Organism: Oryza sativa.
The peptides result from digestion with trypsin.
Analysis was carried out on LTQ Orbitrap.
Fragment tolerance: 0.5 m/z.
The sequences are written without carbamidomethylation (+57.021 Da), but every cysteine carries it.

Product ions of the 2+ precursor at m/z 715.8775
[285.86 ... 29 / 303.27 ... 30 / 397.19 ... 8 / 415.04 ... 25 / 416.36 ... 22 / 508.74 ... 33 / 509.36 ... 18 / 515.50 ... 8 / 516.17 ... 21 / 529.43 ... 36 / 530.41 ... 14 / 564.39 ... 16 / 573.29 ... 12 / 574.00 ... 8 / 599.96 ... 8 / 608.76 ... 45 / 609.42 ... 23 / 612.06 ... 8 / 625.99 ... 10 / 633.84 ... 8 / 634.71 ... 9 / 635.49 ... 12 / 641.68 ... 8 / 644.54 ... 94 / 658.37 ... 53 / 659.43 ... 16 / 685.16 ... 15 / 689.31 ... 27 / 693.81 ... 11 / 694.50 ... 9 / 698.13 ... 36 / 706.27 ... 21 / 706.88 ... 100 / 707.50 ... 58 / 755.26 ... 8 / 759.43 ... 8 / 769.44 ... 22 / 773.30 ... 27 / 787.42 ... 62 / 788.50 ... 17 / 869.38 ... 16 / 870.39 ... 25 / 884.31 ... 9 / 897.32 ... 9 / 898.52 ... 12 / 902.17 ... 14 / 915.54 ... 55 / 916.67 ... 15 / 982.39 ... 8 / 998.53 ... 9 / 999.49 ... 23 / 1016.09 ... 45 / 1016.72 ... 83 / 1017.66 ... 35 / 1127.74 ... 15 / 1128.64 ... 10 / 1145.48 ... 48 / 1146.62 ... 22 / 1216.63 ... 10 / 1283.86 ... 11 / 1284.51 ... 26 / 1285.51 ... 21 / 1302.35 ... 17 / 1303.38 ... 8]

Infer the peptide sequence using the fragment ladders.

From precursor m/z 715.8775 and charge 2+, the neutral mass comes to 1429.740 Da.

y ladder as read from the C-terminus, with water plus a proton (19.018) as the base:
y2 303.27: +284.25 = maybe F + H, or H + M(+15.99), or K/Q + R; order not shown
y3 416.36: +113.09 = L/I
y4 529.43: +113.07 = L/I
y5 658.37: +128.94 = E
y6 787.42: +129.05 = E
y7 915.54: +128.12 = K/Q
y8 1016.72: +101.18 = T
y9 1145.48: +128.76 = E
y10 1216.63: +71.15 = A
Whole peptide (MH+) minus the last y ion: 214.12 = maybe D + V, or L/I + T; order not shown

Reading the b ions from the N-terminus, with a proton (1.007) as the start:
b 415.04: +414.03 = a stretch of undetermined residues
b 516.17: +101.13 = T
b 773.30: +257.13 = maybe A + W, or C(+57.02) + P, or E + K/Q, or R + T; order not shown
b 902.17: +128.87 = E
b 1284.51: +382.34 = a stretch of undetermined residues
What is left from the last b ion to MH+ less water: 128.23 = K/Q

Joining the ladders at b 1284.51 and y 303.27: 156.02 = R

That gives [214.12]AET(K/Q)EELLR(K/Q); these steps do not settle the rest. Mass does not tell L from I, so L stands for either.

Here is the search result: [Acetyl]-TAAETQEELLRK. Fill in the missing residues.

Gap 214.12 -> [Acetyl]-TA (214.095)
Whole peptide: calculated 1429.741 Da, measured 1429.740.

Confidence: confident, 99%
Marked peaks: 706.88 prec-H2O++, 644.54 y11++, 1016.72 y8, 787.42 y6, 915.54 y7, 658.37 y5, 1145.48 y9, 608.76 y10++, 529.43 y4, 1017.66 y8 13C, 508.74 y8++, 303.27 y2, 773.30 b7, 1284.51 b11, 415.04 b4, 999.49 y8-NH3, 769.44 y6-H2O, 416.36 y3, 1146.62 y9 13C, 516.17 b5, 1285.51 b11 13C, 788.50 y6 13C, 659.43 y5 13C, 916.67 y7 13C, 902.17 b8, 530.41 y4 13C, 898.52 y7-NH3, 573.29 y9++, 1216.63 y10, 998.53 y8-H2O or b9-NH3, 884.31 b8-H2O, 755.26 b7-H2O, 397.19 b4-H2O